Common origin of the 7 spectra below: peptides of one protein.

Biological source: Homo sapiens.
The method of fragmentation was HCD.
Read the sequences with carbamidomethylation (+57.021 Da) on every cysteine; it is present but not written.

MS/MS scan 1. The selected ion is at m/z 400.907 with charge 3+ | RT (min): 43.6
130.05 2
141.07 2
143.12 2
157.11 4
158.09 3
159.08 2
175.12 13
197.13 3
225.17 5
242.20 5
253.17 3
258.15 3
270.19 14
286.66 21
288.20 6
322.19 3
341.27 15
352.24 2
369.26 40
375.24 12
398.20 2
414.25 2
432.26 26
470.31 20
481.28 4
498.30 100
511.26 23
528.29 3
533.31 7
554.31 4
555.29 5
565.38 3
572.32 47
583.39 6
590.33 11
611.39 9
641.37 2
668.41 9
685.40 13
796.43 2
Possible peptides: {"RLVELGTGSLR": 0.99}
Identified fragments:
175.12: y(1)
288.20: y(2)
375.24: y(3)
432.26: y(4)
533.31: y(5)
590.33: y(6)
270.19: b(2)
369.26: b(3)
498.30: b(4)
611.39: b(5)
668.41: b(6)
157.11: y(1)-H2O
158.09: y(1)-NH3
414.25: y(4)-H2O
258.15: y(5)-H2O²⁺
572.32: y(6)-H2O
286.66: y(6)-H2O²⁺
685.40: y(7)-H2O
253.17: b(2)-NH3
352.24: b(3)-NH3
481.28: b(4)-NH3
242.20: a(2)
341.27: a(3)
470.31: a(4)
583.39: a(5)
141.07: int(GT-H2O)
159.08: int(GT)

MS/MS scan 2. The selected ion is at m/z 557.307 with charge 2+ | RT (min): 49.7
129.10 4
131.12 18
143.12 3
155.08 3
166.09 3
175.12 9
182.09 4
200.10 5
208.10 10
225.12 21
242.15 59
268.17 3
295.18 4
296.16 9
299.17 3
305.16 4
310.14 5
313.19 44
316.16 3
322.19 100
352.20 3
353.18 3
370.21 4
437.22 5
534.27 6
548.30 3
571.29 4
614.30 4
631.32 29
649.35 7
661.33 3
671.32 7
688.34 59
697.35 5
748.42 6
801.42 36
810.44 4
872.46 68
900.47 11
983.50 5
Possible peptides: {"IQALGPPDFR": 0.99}
Identified fragments:
175.12: y(1)
322.19: y(2)
437.22: y(3)
534.27: y(4)
631.32: y(5)
316.16: y(5)²⁺
688.34: y(6)
872.46: y(8)
242.15: b(2)
313.19: b(3)
305.16: y(2)-NH3
614.30: y(5)-NH3
671.32: y(6)-NH3
983.50: y(9)-NH3
225.12: b(2)-NH3
295.18: b(3)-H2O
296.16: b(3)-NH3
548.30: parent-H2O²⁺
155.08: int(GP)
200.10: int(QA)
268.17: int(LGP)
310.14: int(PPD)
370.21: int(QALG)

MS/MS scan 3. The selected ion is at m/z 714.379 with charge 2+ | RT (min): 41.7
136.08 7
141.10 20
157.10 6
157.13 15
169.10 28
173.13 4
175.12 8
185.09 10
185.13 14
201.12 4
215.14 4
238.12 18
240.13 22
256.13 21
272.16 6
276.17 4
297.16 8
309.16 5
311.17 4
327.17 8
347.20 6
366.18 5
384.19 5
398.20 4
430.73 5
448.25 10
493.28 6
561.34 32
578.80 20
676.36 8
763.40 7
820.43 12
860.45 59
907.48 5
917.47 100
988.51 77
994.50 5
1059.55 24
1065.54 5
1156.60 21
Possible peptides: {"ALSPAAGPSDLTATR": 0.99}
Identified fragments:
175.12: y(1)
276.17: y(2)
347.20: y(3)
448.25: y(4)
561.34: y(5)
676.36: y(6)
763.40: y(7)
860.45: y(8)
430.73: y(8)²⁺
917.47: y(9)
988.51: y(10)
1059.55: y(11)
1156.60: y(12)
578.80: y(12)²⁺
185.13: b(2)
272.16: b(3)
493.28: b(6)-H2O
157.13: a(2)
141.10: int(PA-CO)
157.10: int(SP-CO)
169.10: int(PA)
173.13: int(LS-CO)
185.09: int(SP)
201.12: int(LS)
215.14: int(LT)
238.12: int(SPA-H2O)
240.13: int(PAA)
256.13: int(SPA)
297.16: int(PAAG)
327.17: int(SPAA)

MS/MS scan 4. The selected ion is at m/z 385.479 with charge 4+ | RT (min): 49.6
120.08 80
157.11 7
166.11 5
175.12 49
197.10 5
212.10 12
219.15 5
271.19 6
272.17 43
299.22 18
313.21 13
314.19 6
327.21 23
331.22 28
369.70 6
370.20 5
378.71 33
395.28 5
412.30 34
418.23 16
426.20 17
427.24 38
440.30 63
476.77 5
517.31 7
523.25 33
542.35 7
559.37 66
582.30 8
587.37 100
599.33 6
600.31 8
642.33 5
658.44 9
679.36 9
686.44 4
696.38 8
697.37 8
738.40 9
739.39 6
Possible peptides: {"RGLLFVPPNVDRR": 0.99}
Identified fragments:
175.12: y(1)
331.22: y(2)
166.11: y(2)²⁺
378.71: y(6)²⁺
427.24: y(7)²⁺
476.77: y(8)²⁺
327.21: b(3)
440.30: b(4)
587.37: b(5)
686.44: b(6)
157.11: y(1)-H2O
313.21: y(2)-H2O
314.19: y(2)-NH3
642.33: y(5)-NH3
738.40: y(6)-H2O
739.39: y(6)-NH3
369.70: y(6)-H2O²⁺
370.20: y(6)-NH3²⁺
418.23: y(7)-H2O²⁺
197.10: b(2)-NH3
299.22: a(3)
412.30: a(4)
559.37: a(5)
658.44: a(6)
212.10: int(PN)
426.20: int(PNVD)
523.25: int(PPNVD)
582.30: int(PNVDR)
679.36: int(PPNVDR)
120.08: imm F

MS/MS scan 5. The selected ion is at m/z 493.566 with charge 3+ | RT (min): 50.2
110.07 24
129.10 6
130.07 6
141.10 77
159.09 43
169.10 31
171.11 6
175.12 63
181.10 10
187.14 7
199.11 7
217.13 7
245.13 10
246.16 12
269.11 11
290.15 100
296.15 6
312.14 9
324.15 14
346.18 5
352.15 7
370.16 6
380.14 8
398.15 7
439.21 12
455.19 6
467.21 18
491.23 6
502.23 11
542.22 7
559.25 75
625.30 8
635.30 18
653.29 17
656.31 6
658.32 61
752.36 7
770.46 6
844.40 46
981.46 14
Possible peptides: {"PAPTMHWVGPDDR": 0.99}
Identified fragments:
175.12: y(1)
290.15: y(2)
502.23: y(4)
559.25: y(5)
658.32: y(6)
844.40: y(7)
981.46: y(8)
491.23: y(8)²⁺
169.10: b(2)
635.30: b(6)
542.22: y(5)-NH3
141.10: a(2)
171.11: int(PT-CO)
181.10: int(PT-H2O)
199.11: int(PT)
269.11: int(MH)
296.15: int(HW-CO)
324.15: int(HW)
352.15: int(TMH-H2O)
370.16: int(TMH)
455.19: int(MHW)
467.21: int(PTMH)
653.29: int(PTMHW)
752.36: int(PTMHWV)
110.07: imm H
159.09: imm W

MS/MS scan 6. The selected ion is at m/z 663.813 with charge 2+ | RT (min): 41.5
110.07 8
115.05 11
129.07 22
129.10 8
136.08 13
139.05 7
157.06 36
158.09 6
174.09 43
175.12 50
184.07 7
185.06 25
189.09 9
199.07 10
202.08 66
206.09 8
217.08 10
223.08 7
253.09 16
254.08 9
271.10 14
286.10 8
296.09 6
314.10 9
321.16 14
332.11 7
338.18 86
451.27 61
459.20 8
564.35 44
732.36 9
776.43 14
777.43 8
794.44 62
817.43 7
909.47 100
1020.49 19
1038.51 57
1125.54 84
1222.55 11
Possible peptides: {"NSSEDETLIYR": 0.99}
Identified fragments:
175.12: y(1)
338.18: y(2)
451.27: y(3)
564.35: y(4)
794.44: y(6)
909.47: y(7)
1038.51: y(8)
1125.54: y(9)
202.08: b(2)
158.09: y(1)-NH3
321.16: y(2)-NH3
776.43: y(6)-H2O
1020.49: y(8)-H2O
184.07: b(2)-H2O
185.06: b(2)-NH3
271.10: b(3)-H2O
174.09: a(2)
189.09: int(SE-CO)
199.07: int(SE-H2O)
217.08: int(SE)
314.10: int(SED-H2O)
332.11: int(SED)
136.08: imm Y

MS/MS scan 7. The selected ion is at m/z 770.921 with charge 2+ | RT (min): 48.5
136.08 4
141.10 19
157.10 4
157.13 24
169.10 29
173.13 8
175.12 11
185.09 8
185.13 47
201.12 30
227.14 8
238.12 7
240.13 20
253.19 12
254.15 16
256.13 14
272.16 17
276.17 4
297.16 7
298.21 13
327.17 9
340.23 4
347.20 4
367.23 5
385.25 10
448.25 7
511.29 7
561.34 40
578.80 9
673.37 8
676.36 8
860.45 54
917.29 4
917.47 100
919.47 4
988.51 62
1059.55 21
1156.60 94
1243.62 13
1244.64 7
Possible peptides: {"LALSPAAGPSDLTATR": 0.99}
Identified fragments:
175.12: y(1)
276.17: y(2)
347.20: y(3)
448.25: y(4)
561.34: y(5)
676.36: y(6)
860.45: y(8)
917.47: y(9)
988.51: y(10)
1059.55: y(11)
1156.60: y(12)
578.80: y(12)²⁺
185.13: b(2)
298.21: b(3)
385.25: b(4)
367.23: b(4)-H2O
157.13: a(2)
141.10: int(PA-CO)
157.10: int(SP-CO)
169.10: int(PA)
173.13: int(LS-CO)
185.09: int(SP)
201.12: int(LS)
238.12: int(SPA-H2O)
240.13: int(PAA)
254.15: int(ALS-H2O)
256.13: int(SPA)
272.16: int(ALS)
297.16: int(PAAG)
327.17: int(SPAA)

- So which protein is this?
  Leucine-rich repeat and fibronectin type-III domain-containing protein 4 (LRFN4, Q6PJG9).

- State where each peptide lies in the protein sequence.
  RGLLFVPPNVDRR (37-49), IQALGPPDFR (60-69), RLVELGTGSLR (107-117), PAPTMHWVGPDDR (308-320), NSSEDETLIYR (440-450), LALSPAAGPSDLTATR (475-490), ALSPAAGPSDLTATR (476-490).

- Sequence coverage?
  They cover 74 of 635 residues (12%).